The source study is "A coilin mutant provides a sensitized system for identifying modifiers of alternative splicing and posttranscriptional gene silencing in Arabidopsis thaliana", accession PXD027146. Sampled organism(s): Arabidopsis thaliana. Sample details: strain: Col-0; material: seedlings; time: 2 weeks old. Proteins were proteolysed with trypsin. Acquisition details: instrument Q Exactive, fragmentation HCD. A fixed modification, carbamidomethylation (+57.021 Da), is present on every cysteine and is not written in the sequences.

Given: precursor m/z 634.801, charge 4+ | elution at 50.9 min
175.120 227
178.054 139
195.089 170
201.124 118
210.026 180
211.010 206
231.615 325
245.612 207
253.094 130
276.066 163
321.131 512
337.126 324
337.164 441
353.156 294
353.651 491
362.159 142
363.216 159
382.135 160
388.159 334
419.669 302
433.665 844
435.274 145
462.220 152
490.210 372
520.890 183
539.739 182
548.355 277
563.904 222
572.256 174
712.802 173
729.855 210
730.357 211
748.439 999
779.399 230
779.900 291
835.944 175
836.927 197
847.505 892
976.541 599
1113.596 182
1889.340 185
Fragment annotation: y1 +R at 175.12 | y3 +FL at 435.27 | y4 +L at 548.36 | y6 +AE at 748.44 | y7 +V at 847.51 | y8 +E at 976.54 | y9 +H at 1113.60 | y12++ +TED at 729.86 | y13++ +V at 779.40 | y14++ +I at 835.94 | b2 +HG at 195.09 | b4 +SA at 353.16 | b5 +H at 490.21 | b5++ at 245.61 | b7++ +TD at 353.65 | b8++ +C at 433.67 | b10++ +IV at 539.74 | b14+++ at 520.89 | b15+++ +E at 563.90 | a5 at 462.22 | VT internal at 201.12 | DH internal at 253.09 | DC internal at 276.07 | EDH internal at 382.14 | y12++ 13C at 730.36 | y13++ 13C at 779.90
Suggested sequence: HGSAHTDCIVTEDHEVAELFLR 0.99
Backbone bonds with an ion: 14 of 21; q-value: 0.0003; Measured neutral mass: 2535.175 Da